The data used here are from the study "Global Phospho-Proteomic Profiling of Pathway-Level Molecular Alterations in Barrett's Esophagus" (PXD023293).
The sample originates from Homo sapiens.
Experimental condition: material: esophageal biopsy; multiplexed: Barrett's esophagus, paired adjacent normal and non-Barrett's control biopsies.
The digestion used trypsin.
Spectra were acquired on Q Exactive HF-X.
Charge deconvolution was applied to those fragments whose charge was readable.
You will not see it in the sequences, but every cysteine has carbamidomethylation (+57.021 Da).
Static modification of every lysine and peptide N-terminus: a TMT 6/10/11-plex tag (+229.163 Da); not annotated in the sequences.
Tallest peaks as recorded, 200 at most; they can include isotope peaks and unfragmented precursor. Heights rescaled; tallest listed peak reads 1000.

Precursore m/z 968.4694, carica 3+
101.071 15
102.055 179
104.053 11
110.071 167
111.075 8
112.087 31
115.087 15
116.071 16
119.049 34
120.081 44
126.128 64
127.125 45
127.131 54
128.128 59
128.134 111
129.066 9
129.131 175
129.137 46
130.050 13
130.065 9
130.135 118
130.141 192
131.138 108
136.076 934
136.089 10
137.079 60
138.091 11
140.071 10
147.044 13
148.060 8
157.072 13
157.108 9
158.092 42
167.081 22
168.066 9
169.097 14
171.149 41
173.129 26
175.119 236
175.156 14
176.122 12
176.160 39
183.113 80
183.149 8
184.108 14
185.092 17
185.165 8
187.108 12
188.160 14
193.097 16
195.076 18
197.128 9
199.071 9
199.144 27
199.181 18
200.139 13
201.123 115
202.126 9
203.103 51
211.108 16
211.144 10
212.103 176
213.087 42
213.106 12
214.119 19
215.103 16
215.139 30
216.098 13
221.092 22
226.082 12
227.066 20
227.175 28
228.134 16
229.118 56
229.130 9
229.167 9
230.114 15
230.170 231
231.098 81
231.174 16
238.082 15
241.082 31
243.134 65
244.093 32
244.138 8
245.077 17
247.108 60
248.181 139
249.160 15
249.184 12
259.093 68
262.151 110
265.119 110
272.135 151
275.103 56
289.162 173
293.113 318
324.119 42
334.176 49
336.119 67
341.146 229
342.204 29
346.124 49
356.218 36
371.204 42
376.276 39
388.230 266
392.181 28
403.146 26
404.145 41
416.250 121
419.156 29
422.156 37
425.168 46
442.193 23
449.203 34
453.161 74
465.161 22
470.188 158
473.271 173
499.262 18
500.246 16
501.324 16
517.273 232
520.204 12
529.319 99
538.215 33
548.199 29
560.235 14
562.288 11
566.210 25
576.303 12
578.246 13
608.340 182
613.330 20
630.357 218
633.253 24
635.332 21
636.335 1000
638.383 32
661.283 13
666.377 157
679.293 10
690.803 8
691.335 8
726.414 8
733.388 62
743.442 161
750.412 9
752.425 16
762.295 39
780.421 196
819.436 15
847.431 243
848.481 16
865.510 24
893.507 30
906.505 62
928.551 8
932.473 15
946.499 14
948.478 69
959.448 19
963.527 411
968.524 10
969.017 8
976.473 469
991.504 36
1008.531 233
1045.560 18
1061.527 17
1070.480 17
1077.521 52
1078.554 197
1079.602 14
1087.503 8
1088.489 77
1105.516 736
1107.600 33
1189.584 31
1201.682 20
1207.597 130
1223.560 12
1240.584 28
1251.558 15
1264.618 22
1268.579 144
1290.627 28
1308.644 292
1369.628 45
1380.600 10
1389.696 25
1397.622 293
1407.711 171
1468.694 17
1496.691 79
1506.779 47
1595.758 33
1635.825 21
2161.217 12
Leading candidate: WGYPNEEYEVVTEDGYILEVNR, high
Mods: only the fixed ones | Mass error: -0.0 ppm | Bonds covered: 21 of 21 | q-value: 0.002 | Residues the ladder does not order: none
Labelled peaks: 175.119 [y(1)] | 289.162 [y(2)] | 388.230 [y(3)] | 517.273 [y(4)] | 630.357 [y(5)] | 743.442 [y(6)] | 906.505 [y(7)] | 963.527 [y(8)] | 1078.554 [y(9)] | 1207.597 [y(10)] | 1308.644 [y(11)] | 1407.711 [y(12)] | 1506.779 [y(13)] | 1635.825 [y(14)] | 416.250 [b(1)] | 473.271 [b(2)] | 636.335 [b(3)] | 733.388 [b(4)] | 847.431 [b(5)] | 976.473 [b(6)] | 1105.516 [b(7)] | 1268.579 [b(8)] | 1397.622 [b(9)] | 1496.691 [b(10)] | 1595.758 [b(11)] | 157.108 [y(1)-18] | 158.092 [y(1)-17] | 272.135 [y(2)-17] | 371.204 [y(3)-17] | 499.262 [y(4)-18] | 500.246 [y(4)-17] | 613.330 [y(5)-17] | 726.414 [y(6)-17] | 946.499 [y(8)-17] | 1061.527 [y(9)-17] | 1189.584 [y(10)-18] | 1290.627 [y(11)-18] | 1389.696 [y(12)-18] | 959.448 [b(6)-17] | 1087.503 [b(7)-18] | 1088.489 [b(7)-17] | 1251.558 [b(8)-17] | 1380.600 [b(9)-17] | 608.340 [a(3)] | 819.436 [a(5)] | 948.478 [a(6)] | 1077.521 [a(7)] | 1240.584 [a(8)] | 1369.628 [a(9)] | 1468.694 [a(10)] | 171.149 [int(VV-28)] | 173.129 [int(VT-28)] | 183.113 [int(VT-18)] | 184.108 [int(PN-28)] | 193.097 [int(GY-28)] | 199.144 [int(VV)] | 199.181 [int(IL-28)] | 201.123 [int(VT)] | 203.103 [int(TE-28)] | 211.108 [int(EV-18)] | 212.103 [int(PN)] | 213.087 [int(TE-18)] | 214.119 [int(VN)] | 215.139 [int(LE-28)] | 216.098 [int(NE-28)] | 221.092 [int(GY)] | 226.082 [int(NE-18)] | 227.066 [int(ED-18)] | 227.175 [int(IL)] | 229.118 [int(EV)] | 231.098 [int(TE)] | 241.082 [int(EE-18)] | 243.134 [int(LE)] | 244.093 [int(NE)] | 245.077 [int(ED)] | 259.093 [int(EE)] | 265.119 [int(EY-28)] | 275.103 [int(EY-18)] | 293.113 [int(EY)] | 334.176 [int(GYI)] | 336.119 [int(DGY)] | 341.146 [int(PNE)] | 342.204 [int(LEV)] | 346.124 [int(TED)] | 356.218 [int(ILE)] | 392.181 [int(YEV)] | 403.146 [int(TEDG)] | 404.145 [int(EEY-18)] | 422.156 [int(EEY)] | 449.203 [int(DGYI)] | 465.161 [int(EDGY)] | 470.188 [int(PNEE)] | 633.253 [int(PNEEY)] | 762.295 [int(PNEEYE)] | 102.055 [immonium E] | 112.087 [immonium R-17] | 136.076 [immonium Y] | 230.170 [intact tag] | 126.128 [reporter] | 127.125 [reporter] | 127.131 [reporter] | 128.128 [reporter] | 128.134 [reporter] | 129.131 [reporter] | 129.137 [reporter] | 130.135 [reporter] | 130.141 [reporter] | 131.138 [reporter] | 137.079 [immonium Y M+1] | 176.122 [y(1) M+1] | 202.126 [int(VT) M+1] | 213.106 [int(PN) M+1] | 231.174 [intact tag M+1] | 244.138 [int(LE) M+1]